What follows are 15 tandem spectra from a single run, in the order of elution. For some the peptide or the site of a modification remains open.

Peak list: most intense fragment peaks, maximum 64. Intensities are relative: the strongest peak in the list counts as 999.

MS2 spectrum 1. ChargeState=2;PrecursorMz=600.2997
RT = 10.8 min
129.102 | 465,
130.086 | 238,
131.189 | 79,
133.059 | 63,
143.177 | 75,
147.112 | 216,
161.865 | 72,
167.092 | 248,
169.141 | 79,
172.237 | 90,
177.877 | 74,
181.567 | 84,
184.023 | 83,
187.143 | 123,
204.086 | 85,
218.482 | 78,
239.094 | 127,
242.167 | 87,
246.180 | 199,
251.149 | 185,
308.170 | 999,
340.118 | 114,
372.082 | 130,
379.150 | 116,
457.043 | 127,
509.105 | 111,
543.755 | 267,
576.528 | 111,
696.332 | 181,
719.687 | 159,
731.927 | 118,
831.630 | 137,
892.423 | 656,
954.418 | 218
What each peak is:
ion	m/z
b2	308.170
y8	892.423
y1-H2O	129.102
y9++	543.755
y1-NH3	130.086
b8	954.418
y1	147.112
y2	246.180
b6	696.332
Proposed sequence: LH(+57.02)ATTDEEVK (confidence 0.40)

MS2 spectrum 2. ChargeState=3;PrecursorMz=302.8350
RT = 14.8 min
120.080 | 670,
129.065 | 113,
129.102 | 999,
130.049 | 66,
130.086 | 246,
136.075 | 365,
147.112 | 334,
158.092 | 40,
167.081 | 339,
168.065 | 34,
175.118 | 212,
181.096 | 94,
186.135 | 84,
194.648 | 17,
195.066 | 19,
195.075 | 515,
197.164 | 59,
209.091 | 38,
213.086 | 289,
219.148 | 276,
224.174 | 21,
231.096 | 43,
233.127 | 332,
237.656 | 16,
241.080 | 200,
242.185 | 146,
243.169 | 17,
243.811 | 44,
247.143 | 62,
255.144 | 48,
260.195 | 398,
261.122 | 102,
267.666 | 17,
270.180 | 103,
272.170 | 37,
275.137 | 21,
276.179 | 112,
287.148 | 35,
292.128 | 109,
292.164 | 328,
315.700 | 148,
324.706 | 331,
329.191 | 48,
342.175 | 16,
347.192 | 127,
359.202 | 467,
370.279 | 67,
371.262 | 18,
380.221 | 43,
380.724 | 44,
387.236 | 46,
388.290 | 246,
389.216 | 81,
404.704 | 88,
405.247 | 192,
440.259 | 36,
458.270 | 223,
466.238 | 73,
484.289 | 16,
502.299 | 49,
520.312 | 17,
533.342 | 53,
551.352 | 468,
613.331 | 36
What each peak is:
ion	m/z
y1-H2O	129.102
y4	551.352
y2	260.195
imm(Y)	136.075
y1	147.112
y5++	324.706
y3	388.290
y1-NH3	130.086
b2-H2O	241.080
internal YKI	405.247
y2-H2O	242.185
y4++	276.179
y3-NH3++	186.135
internal PYK	389.216
y3-H2O	370.279
y4-H2O	533.342
internal PYKI	502.299
y6-H2O++	380.221
a2	231.096
y3-NH3	371.262
y4-NH3++	267.666
y3++	194.648
y2-NH3	243.169
Proposed sequence: EEPYKIK (confidence 0.99)
Error: -2.9 ppm
Intensity explained: 46%
Protein's organism: Saccharomyces cerevisiae

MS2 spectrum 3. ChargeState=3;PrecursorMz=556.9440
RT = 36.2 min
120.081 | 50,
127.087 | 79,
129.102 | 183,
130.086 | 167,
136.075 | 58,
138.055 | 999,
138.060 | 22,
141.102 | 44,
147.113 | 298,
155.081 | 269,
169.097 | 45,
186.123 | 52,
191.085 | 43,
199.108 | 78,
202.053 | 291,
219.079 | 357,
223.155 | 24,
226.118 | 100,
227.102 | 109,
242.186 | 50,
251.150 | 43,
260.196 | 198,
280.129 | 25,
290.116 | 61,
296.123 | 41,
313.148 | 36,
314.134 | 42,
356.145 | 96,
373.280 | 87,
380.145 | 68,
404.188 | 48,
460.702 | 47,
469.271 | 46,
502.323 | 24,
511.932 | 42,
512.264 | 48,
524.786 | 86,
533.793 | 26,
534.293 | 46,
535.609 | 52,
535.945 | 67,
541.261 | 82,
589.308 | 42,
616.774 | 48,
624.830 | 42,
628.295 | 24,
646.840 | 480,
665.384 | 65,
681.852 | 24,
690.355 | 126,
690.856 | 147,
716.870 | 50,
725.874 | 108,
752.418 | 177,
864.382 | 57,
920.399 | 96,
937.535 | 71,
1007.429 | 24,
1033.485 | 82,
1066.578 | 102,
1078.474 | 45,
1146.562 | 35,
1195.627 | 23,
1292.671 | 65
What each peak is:
ion	m/z
y10++	646.840
b2	219.079
y1	147.113
b2-CH4SO	155.081
y2	260.196
y1-H2O	129.102
y6	752.418
y1-NH3	130.086
y11++ 13C	690.856
y11++	690.355
internal PE	227.102
y12++	725.874
y8	1066.578
b3-CH4SO	226.118
internal PEE	356.145
y3	373.280
y8-H2O++	524.786
internal PEEK(+57.02)	541.261
internal PE-CO	199.108
y7	937.535
internal SYE	380.145
parent-CH4SO+++ 13C	535.945
y5	665.384
y10	1292.671
b3	290.116
imm(Y)	136.075
parent-CH4SO+++	535.609
y2-H2O	242.186
y12-H2O++	716.870
y7++	469.271
a2	191.085
internal SPE	314.134
y9-H2O++	589.308
internal SPE-H2O	296.123
b4-CH4SO	313.148
y8++	533.793
internal PEEK(+57.02)S	628.295
y4	502.323
y9	1195.627
Proposed sequence: AM(+15.99)ASPEEK(+57.02)SYEILK (confidence 0.90)
Error: +1.5 ppm
Intensity explained: 64%
Protein's organism: Saccharomyces cerevisiae

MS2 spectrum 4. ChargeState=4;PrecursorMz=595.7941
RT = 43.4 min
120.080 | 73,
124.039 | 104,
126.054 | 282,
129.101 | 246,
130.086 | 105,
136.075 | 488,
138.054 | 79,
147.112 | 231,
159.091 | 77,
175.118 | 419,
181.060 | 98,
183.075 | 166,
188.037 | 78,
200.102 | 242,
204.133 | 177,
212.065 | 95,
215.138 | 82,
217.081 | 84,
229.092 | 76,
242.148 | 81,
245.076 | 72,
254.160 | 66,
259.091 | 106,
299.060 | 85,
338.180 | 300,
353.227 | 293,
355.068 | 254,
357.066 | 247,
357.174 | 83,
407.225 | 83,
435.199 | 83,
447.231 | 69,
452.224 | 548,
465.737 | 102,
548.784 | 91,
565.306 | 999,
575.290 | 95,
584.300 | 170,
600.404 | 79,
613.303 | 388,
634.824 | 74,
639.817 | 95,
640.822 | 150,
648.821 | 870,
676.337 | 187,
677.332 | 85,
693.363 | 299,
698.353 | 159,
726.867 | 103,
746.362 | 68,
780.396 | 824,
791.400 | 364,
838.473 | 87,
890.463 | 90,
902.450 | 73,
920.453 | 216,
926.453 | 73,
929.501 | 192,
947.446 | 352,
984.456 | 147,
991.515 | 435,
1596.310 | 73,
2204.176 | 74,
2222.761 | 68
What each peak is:
ion	m/z
y4	565.306
b11++	648.821
y6	780.396
y3	452.224
imm(Y)	136.075
y1	175.118
b10++	613.303
y2	338.180
y5	693.363
b3	353.227
y8-CH4SO	920.453
y5-NH3	676.337
b12++	698.353
y8	984.456
internal EE	259.091
b13++	726.867
b11-H2O++	639.817
b9++	548.784
b7	838.473
internal ED-CO	217.081
y3-NH3	435.199
internal EAVG	357.174
internal QL	242.148
internal ED	245.076
b2	254.160
Proposed sequence: RPVKIEDEEEAVGM(+15.99)SQLNYR with an M+1 precursor (confidence 0.99)
Intensity explained: 56%
Protein's organism: Saccharomyces cerevisiae

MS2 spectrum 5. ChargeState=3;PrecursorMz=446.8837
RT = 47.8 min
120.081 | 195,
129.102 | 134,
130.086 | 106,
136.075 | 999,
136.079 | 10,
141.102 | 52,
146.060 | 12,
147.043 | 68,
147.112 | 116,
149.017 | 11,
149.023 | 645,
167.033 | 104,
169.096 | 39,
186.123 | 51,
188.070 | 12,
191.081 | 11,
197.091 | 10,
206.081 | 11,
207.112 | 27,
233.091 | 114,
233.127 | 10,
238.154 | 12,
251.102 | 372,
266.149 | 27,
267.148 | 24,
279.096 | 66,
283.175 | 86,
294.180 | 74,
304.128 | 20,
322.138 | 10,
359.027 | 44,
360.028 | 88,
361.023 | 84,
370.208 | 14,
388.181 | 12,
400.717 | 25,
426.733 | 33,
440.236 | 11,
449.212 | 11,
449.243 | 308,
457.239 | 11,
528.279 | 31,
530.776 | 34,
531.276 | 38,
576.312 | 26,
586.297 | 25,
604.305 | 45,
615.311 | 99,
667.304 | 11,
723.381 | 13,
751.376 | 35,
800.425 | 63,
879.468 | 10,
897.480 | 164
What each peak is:
ion	m/z
imm(Y)	136.075
a2	251.102
y7++	449.243
imm(F)	120.081
y7	897.480
y1-H2O	129.102
y1	147.112
y1-NH3	130.086
y5	615.311
internal PK(+57.02)	283.175
y2	294.180
b2	279.096
y6	800.425
internal PK(+57.02)SSF	604.305
y8++ 13C	531.276
internal PK(+57.02)SSFF	751.376
y8++	530.776
y4	528.279
y6++	400.717
internal SSF-H2O	304.128
internal PK(+57.02)S	370.208
internal PK(+57.02)SS	457.239
y7-H2O++	440.236
internal SSF	322.138
y7-H2O	879.468
Proposed sequence: YDYPK(+57.02)SSFFK (confidence 0.75)

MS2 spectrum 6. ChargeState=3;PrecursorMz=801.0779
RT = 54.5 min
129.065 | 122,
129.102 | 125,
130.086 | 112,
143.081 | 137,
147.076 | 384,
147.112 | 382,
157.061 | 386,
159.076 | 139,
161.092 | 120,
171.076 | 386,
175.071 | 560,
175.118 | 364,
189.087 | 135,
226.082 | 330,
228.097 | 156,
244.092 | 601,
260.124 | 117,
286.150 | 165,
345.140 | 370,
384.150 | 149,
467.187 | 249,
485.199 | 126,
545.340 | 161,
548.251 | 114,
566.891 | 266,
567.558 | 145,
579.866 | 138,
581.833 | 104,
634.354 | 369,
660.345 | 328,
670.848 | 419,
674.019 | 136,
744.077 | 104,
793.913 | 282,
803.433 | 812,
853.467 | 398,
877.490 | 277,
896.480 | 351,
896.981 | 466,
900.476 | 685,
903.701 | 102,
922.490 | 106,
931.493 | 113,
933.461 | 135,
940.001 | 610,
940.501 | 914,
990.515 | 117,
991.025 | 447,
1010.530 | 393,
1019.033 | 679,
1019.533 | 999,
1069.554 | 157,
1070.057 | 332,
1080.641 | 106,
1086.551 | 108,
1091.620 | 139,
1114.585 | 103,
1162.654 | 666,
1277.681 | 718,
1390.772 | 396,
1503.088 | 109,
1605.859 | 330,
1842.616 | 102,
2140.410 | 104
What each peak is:
ion	m/z
y19++ 13C	1019.533
y17++ 13C	940.501
y14++	803.433
y11	1277.681
y19++	1019.033
y10	1162.654
y17++	940.001
b3-H2O	244.092
b2	175.071
y16++ 13C	896.981
y18++ 13C	991.025
y12	1390.772
b2-H2O	157.061
internal ST-H2O	171.076
a2	147.076
y1	147.112
b4-H2O	345.140
y5	634.354
y16++	896.480
y20++ 13C	1070.057
y14	1605.859
y7	877.490
y20++	1069.554
internal TG	159.076
y9	1091.620
internal ST	189.087
y1-H2O	129.102
internal ST-CO	161.092
y18++	990.515
internal TGT	260.124
y17-NH3++	931.493
y1-NH3	130.086
y10++	581.833
Proposed sequence: SSSTGTSSVNTIDATLSRPNYIK with an M+2 precursor (confidence 0.99)
Intensity explained: 67%
Protein's organism: Saccharomyces cerevisiae

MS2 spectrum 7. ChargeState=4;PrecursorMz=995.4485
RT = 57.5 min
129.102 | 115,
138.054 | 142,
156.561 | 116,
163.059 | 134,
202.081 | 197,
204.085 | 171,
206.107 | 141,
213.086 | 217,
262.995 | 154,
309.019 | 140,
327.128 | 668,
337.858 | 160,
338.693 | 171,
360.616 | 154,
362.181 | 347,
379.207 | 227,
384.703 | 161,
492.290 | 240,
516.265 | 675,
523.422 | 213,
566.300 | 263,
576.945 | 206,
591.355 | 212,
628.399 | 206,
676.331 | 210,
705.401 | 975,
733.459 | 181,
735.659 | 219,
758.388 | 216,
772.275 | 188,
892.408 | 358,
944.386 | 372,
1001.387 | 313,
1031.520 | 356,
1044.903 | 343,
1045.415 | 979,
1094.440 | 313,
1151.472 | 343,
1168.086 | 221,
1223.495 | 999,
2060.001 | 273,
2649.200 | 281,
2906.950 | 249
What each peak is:
ion	m/z
y23++	1223.495
b6	705.401
b9++	516.265
internal NPD	327.128
y8	892.408
b9	1031.520
b3-NH3	362.181
y19++	1044.903
y21++	1151.472
y18++	1001.387
y20++	1094.440
b4	492.290
b3	379.207
internal PD	213.086
b5	591.355
internal SN	202.081
Proposed sequence: QLHIVNPDNVSSNIGSNVSDGDDDYDDAKDSNNSSLR with an M+2 precursor (confidence 0.85)
Intensity explained: 53%
Protein's organism: Saccharomyces cerevisiae

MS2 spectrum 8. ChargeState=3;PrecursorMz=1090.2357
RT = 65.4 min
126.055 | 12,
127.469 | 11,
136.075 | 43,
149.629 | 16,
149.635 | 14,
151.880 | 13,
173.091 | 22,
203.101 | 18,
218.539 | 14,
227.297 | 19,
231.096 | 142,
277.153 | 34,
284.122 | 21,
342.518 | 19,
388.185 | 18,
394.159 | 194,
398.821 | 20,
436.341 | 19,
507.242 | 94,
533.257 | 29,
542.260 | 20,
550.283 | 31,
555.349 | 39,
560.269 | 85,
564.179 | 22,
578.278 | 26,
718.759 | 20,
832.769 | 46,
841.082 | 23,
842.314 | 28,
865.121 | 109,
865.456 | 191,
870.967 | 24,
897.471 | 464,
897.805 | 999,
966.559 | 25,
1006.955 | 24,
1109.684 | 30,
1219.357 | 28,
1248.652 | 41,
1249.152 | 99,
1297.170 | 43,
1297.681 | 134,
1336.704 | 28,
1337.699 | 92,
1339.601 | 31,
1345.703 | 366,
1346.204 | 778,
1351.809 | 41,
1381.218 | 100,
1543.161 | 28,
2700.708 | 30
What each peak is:
ion	m/z
y25++ 13C	1346.204
y25++	1345.703
b3	394.159
b2	231.096
y24++ 13C	1297.681
y26++	1381.218
y23++ 13C	1249.152
b4	507.242
b5-H2O	560.269
imm(Y)	136.075
y24++	1297.170
y23++	1248.652
y12	1351.809
a5	550.283
y25-H2O++	1336.704
b5	578.278
a2	203.101
Proposed sequence: TEYLAPPPLSEEQASSTDKDLQRPVAAVVR with an M+1 precursor (confidence 0.60)

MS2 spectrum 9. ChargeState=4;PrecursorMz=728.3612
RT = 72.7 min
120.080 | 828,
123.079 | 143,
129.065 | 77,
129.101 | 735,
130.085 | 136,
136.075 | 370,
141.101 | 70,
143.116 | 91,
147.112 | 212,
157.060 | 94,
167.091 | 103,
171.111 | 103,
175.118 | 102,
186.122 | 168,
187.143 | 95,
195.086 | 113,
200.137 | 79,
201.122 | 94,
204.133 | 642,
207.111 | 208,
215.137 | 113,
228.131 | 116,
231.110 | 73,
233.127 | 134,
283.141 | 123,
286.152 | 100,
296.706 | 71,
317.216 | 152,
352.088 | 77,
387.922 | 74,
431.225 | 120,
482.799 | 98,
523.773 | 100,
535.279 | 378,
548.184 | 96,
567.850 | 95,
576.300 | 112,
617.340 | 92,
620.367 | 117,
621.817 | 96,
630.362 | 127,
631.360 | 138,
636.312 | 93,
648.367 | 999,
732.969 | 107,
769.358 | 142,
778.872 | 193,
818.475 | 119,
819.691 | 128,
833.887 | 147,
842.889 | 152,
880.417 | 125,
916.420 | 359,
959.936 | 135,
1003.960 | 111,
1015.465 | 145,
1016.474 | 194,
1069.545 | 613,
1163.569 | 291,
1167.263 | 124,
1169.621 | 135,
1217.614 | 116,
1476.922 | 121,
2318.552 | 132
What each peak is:
ion	m/z
b6	648.367
imm(F)	120.080
y1-H2O	129.101
y2	204.133
y10	1069.545
b5	535.279
imm(Y)	136.075
y15++	916.420
y1	147.112
y2-H2O	186.122
y3	317.216
y14++	842.889
y14-H2O++	833.887
y13-H2O++	769.358
y1-NH3	130.085
y16++	959.936
b6-H2O	630.362
b8	818.475
internal TL	215.137
internal IG	171.111
internal TL-CO	187.143
internal SL	201.122
internal IG-CO	143.116
b2	200.137
Proposed sequence: KASFTLIGSSSFEEYH(+57.02)PPNDESLLGK (confidence 0.25); KASFTLIGSSSFEE(+57.02)YHPPNDESLLGK (confidence 0.05); KASFTLIGSSSFE(+57.02)EYHPPNDESLLGK (confidence 0.05)
These differ only in where the modification sits.

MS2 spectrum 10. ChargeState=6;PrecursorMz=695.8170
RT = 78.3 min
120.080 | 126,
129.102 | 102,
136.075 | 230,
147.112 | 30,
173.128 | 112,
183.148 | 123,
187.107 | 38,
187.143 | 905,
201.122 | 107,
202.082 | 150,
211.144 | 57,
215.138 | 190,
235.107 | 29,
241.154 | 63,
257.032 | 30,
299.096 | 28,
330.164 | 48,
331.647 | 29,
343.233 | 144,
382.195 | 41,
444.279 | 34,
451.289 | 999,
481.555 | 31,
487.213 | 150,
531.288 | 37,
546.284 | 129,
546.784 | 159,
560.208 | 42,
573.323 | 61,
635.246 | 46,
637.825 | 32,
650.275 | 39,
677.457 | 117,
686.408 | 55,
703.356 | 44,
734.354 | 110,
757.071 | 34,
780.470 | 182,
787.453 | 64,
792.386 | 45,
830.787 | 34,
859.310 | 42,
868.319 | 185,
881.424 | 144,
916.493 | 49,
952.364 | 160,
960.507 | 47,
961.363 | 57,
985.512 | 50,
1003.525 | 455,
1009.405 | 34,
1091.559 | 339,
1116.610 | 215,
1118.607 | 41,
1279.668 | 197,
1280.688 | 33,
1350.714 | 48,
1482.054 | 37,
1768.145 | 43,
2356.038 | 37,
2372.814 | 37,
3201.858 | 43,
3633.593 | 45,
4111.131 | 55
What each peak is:
ion	m/z
y9	1091.559
imm(Y)	136.075
b15++	868.319
b17-H2O++	952.364
y9++ 13C	546.784
a2	202.082
y7	881.424
y9++	546.284
imm(F)	120.080
y6	734.354
b17++	961.363
y12++	703.356
b15-H2O++	859.310
b9++	560.208
b18-NH3++	1009.405
Proposed sequence: DNHDAYEHHNQDSDGVSLVNSDNSLSNIPLFSSTFHR with an M+1 precursor (confidence 0.55)

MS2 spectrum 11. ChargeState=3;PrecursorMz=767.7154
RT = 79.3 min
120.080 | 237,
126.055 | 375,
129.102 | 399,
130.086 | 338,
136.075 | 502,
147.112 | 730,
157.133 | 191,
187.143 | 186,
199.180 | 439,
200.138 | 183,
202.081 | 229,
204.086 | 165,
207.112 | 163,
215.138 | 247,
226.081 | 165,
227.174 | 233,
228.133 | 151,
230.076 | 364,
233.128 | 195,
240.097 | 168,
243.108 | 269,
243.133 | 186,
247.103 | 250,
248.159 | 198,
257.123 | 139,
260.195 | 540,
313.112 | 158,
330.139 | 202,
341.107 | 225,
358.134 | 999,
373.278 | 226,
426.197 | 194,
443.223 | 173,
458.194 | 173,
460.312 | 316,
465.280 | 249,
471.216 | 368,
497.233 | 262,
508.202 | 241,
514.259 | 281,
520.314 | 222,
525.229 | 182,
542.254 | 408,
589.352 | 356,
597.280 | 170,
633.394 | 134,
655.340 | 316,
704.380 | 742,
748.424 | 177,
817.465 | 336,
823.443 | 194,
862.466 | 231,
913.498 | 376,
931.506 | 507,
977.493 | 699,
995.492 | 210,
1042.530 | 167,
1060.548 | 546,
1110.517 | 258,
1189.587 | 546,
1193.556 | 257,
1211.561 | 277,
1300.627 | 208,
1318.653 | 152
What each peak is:
ion	m/z
b3	358.134
y6	704.380
y1	147.112
y9	1060.548
y10	1189.587
y2	260.195
y8	931.506
internal IL-CO	199.180
b5	542.254
y1-H2O	129.102
y8-H2O	913.498
b4	471.216
b2	230.076
y5	589.352
y1-NH3	130.086
y7	817.465
y4	460.312
b6	655.340
a5	514.259
internal NQ	243.108
internal IL	227.174
a2	202.081
y3	373.278
b3-NH3	341.107
y11-NH3	1300.627
a3	330.139
y3++	187.143
internal NL-CO	200.138
b5-NH3	525.229
internal SNQQ	458.194
a4	443.223
y9-H2O	1042.530
internal NL	228.133
internal QQ	257.123
Proposed sequence: NN(+0.98)QIAISNQQEENLDESILK (confidence 0.60); N(+0.98)NQIAISNQQEENLDESILK (confidence 0.40)
These differ only in where the modification sits.
Protein's organism: Saccharomyces cerevisiae

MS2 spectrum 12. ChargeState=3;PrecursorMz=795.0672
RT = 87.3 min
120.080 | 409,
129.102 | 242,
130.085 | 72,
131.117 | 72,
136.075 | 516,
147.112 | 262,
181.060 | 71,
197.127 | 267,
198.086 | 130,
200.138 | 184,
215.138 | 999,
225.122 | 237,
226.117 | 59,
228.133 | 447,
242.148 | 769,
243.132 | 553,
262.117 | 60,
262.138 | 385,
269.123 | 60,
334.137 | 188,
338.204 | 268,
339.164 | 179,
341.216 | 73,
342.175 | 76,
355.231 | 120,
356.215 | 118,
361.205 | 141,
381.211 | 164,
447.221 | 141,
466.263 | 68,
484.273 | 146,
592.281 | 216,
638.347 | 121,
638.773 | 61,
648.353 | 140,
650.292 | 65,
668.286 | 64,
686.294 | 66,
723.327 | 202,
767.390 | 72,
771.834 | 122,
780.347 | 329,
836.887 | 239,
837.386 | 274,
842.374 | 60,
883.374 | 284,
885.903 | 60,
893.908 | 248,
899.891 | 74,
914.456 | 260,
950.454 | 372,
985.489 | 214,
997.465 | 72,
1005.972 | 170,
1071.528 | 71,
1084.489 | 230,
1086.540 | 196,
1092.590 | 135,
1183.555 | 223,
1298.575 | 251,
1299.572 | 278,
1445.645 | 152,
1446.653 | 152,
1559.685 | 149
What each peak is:
ion	m/z
a2	215.138
internal LQ	242.148
b2	243.132
internal LN	228.133
imm(F)	120.080
y2	262.138
y17++	950.454
y14++	780.347
y12 13C	1299.572
y15++ 13C	837.386
b3-H2O	338.204
y1	147.112
y12	1298.575
y16++	893.908
y1-H2O	129.102
y15++	836.887
b2-H2O	225.122
y10	1084.489
y11	1183.555
y11++	592.281
y13++	723.327
internal LN-CO	200.138
y18-NH3++	1005.972
y13 13C	1446.653
y13	1445.645
y14	1559.685
b4	484.273
y3	361.205
y6	648.353
y14-NH3++	771.834
internal ILQ	355.231
b3	356.215
internal NLN	342.175
internal LNL	341.216
y1-NH3	130.085
b13++	767.390
b4-H2O	466.263
internal NF	262.117
Proposed sequence: EILQLNLNFDVD(-18.01)HSDSSLVDK (confidence 0.45); EILQLNLNFDVDHSD(-18.01)SSLVDK (confidence 0.35)
These differ only in where the modification sits.
Protein's organism: Saccharomyces cerevisiae

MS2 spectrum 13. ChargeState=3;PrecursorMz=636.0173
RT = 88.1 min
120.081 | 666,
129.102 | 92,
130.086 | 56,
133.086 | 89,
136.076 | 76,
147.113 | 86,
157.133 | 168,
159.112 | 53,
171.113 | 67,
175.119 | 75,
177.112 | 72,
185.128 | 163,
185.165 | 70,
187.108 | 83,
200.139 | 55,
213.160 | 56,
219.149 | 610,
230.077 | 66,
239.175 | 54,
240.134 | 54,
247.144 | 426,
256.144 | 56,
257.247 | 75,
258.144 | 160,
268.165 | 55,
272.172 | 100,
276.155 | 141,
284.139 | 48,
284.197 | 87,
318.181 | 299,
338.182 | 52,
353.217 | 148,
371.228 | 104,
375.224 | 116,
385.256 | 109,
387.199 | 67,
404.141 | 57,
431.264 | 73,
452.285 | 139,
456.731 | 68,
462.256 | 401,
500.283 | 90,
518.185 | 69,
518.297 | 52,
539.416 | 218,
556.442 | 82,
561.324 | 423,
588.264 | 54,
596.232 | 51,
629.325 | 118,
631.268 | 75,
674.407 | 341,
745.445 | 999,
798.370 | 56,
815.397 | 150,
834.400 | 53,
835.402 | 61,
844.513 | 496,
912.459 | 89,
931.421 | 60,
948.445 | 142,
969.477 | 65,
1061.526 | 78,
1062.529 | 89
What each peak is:
ion	m/z
y7	745.445
imm(F)	120.081
a2	219.149
y8	844.513
b2	247.144
y5	561.324
y4	462.256
y6	674.407
b3	318.181
internal AL-CO	157.133
internal AL	185.128
y2-H2O	258.144
b9	948.445
y2	276.155
y3	375.224
internal VALS	371.228
y1-H2O	129.102
b5-H2O	500.283
b10 13C	1062.529
internal VAL	284.197
y1	147.113
internal VS	187.108
b10	1061.526
b4	431.264
internal LV-CO	185.165
internal VA	171.113
internal ND	230.077
b8 13C	835.402
b9-NH3	931.421
internal SSND	404.141
y1-NH3	130.086
internal LV	213.160
b8	834.400
internal VS-CO	159.112
b5	518.297
Proposed sequence: FVALSSNDNLVAIVSVEK with an M+1 precursor (confidence 0.99)
Intensity explained: 74%
Protein's organism: Saccharomyces cerevisiae

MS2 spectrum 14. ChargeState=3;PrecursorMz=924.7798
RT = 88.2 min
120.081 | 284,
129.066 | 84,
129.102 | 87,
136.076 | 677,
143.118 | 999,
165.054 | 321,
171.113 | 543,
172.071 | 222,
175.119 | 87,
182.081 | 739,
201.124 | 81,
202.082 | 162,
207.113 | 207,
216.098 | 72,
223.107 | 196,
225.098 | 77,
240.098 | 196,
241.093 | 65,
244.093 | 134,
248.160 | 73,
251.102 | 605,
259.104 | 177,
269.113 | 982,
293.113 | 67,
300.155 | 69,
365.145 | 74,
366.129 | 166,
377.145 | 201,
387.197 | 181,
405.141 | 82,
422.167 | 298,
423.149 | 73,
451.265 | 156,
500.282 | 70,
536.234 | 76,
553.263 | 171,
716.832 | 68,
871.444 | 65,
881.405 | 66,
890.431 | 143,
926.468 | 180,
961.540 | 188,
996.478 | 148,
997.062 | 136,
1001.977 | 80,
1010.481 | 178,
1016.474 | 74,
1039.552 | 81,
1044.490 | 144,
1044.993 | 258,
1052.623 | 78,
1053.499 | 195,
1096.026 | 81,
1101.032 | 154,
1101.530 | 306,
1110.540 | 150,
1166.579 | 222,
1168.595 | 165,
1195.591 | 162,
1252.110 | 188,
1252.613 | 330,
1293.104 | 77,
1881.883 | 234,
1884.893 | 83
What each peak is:
ion	m/z
a2	143.118
y2	269.113
y1	182.081
imm(Y)	136.076
y2-H2O	251.102
b2	171.113
b22++ 13C	1252.613
b19-NH3++	1101.530
y4-H2O	422.167
b18-H2O++ 13C	1044.993
b16	1881.883
internal GN	172.071
b20++	1166.579
b18++	1053.499
b22++	1252.110
b8	926.468
internal GNS	259.104
y5	553.263
y3-NH3	366.129
b10	1168.595
internal NS	202.082
internal IHSL	451.265
b19-H2O++	1101.032
b18-H2O++	1044.490
y8	890.431
internal QD	244.093
b9	1039.552
internal SL	201.124
internal HS	225.098
y5-NH3	536.234
y3-H2O	365.145
y4-NH3	423.149
internal QD-CO	216.098
b3	300.155
internal GNS-H2O	241.093
Proposed sequence: GLEQDINRLENENENIHSLIGNSY with an M+1 precursor (confidence 0.80)

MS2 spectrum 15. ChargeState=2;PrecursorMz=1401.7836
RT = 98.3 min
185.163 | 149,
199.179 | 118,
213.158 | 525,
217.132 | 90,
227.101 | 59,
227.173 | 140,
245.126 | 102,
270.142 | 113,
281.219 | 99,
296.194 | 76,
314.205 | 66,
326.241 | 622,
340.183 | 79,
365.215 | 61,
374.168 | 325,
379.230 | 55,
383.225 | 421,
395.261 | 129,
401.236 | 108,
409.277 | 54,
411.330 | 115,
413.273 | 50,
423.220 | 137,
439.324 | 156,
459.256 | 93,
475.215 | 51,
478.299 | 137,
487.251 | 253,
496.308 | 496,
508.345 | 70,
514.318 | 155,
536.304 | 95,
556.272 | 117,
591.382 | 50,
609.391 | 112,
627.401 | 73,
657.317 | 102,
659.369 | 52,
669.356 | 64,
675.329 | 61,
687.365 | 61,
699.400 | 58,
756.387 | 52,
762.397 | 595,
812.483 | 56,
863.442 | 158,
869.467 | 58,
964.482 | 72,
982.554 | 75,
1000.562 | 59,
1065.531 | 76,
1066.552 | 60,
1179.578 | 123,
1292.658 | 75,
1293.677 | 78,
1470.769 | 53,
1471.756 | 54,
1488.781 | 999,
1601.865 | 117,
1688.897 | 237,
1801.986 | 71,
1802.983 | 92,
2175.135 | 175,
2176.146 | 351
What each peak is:
ion	m/z
y13	1488.781
b3	326.241
y6	762.397
b2	213.158
y19 13C	2176.146
internal PFE	374.168
internal PFEI	487.251
y15	1688.897
y19	2175.135
y7	863.442
b4	439.324
a2	185.163
internal LL	227.173
y3	423.220
y10	1179.578
internal LL-CO	199.179
y14	1601.865
a4	411.330
b6-H2O	609.391
internal PF	245.126
y4	536.304
y16 13C	1802.983
internal PF-CO	217.132
internal PEL	340.183
internal LIS-H2O	296.194
y9	1065.531
y11	1292.658
b9-H2O	982.554
b6	627.401
y8	964.482
y16	1801.986
b5-H2O	508.345
internal LIS	314.205
y12-H2O++	687.365
b9	1000.562
internal PE	227.101
y13-NH3	1471.756
y13-H2O	1470.769
internal TPFE	475.215
Proposed sequence: VLLISTPFEISLPVLNTTTPELFEK with an M+1 precursor (confidence 0.99)
Intensity explained: 71%
Protein's organism: Saccharomyces cerevisiae

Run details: Sample organism: Saccharomyces cerevisiae. Sample details: strain: BY4742 derivative; material: purified oligosaccharyltransferase complex; genotype: OST3 complex only (ost6 deletion, OST3 overexpression, OST4-1D4 tag); extract: tryptic peptides, EndoH deglycosylated. Proteolytic enzyme: trypsin. The instrument in this experiment was Q Exactive; ions were fragmented by HCD.